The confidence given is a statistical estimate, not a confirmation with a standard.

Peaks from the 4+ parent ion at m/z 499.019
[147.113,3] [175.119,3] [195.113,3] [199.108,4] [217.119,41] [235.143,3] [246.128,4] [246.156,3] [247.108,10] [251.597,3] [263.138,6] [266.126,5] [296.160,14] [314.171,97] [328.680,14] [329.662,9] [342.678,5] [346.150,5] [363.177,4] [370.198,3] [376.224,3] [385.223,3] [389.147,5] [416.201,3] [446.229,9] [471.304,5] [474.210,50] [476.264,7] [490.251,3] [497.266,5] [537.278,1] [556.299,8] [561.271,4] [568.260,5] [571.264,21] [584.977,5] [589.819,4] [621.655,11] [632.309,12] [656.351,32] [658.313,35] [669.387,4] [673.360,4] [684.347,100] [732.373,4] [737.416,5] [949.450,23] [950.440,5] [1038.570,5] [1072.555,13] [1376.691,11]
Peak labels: 175.119 is y1; 246.156 is y2; 329.662 is y6^2; 446.229 is y4; 497.266 is y14^3; 561.271 is y5; 568.260 is y11^2; 632.309 is y12^2; 658.313 is y6; 949.450 is y9; 1376.691 is y13
Best match: IQYVLLKGEPGHPDAEAR (confidence 99%)
PTMs: none; Matched intensity: 18%; Bonds covered: 10 of 17; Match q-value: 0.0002; Precursor neutral mass: 1992.047 Da; Order taken from the database: I1-V4, G8-E9, P10-H12, A15-E16

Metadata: The sample under study is from Salmonella enterica subsp. enterica serovar Typhimurium str. 14028S. Digestion of the proteins employed trypsin. Analysis was carried out on Q Exactive.